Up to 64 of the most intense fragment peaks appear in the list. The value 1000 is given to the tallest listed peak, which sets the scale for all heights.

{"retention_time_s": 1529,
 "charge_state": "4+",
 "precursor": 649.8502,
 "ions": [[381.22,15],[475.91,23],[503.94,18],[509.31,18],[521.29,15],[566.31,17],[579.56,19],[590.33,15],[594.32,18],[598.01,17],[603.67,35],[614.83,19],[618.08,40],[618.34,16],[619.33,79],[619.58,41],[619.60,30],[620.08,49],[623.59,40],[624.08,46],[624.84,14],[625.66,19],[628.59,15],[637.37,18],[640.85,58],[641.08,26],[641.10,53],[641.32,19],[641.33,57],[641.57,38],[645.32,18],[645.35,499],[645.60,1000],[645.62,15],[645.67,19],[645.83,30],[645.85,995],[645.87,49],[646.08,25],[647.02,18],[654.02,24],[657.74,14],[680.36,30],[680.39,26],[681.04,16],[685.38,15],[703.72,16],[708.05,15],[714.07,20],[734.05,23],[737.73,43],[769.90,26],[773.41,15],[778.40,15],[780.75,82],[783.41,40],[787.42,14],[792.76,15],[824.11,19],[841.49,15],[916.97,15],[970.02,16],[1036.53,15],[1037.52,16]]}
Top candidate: QKEATTEQQLRELFEKQKFKS
Conf.: strong, 90%
Mods: none | Chemical formula: C114H186N32O37 | Theoretical neutral mass: 2595.3657 Da | Error: +2.3 ppm | Explained intensity: 45% | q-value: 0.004 | Source protein: Betaine--homocysteine S-methyltransferase 1 (Bhmt, O35490) | Location: 385-405 | Species: Mus musculus | Precursor neutral mass: 2595.372 Da | Residues whose order the peaks leave open: Q1-K2, A4-T5, T6-E7, Q8-L13, F14-K16, F19-S21
Annotated peaks: 381.22 = y3 +FKS | 509.31 = y4 +K | 637.37 = y5 +Q | 521.29 = y8²⁺ +FEK | 603.67 = y14³⁺ | 680.36 = y16³⁺ +TE | 737.73 = y18³⁺ +AT | 780.75 = y19³⁺ +E | 778.40 = b13²⁺ | 654.02 = b16³⁺ +FEK | 641.32 = b6-H2O | 769.90 = b13-NH3²⁺ | 645.35 = precursor-H2O⁴⁺ | 645.60 = precursor-NH3⁴⁺

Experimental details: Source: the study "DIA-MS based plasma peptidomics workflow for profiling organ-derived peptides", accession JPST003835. The material is from Mus musculus. Recorded for this sample: material: liver; extract: endogenous peptide extract. Data were acquired on peptides that had not been treated with a protease. The spectra were recorded on timsTOF HT.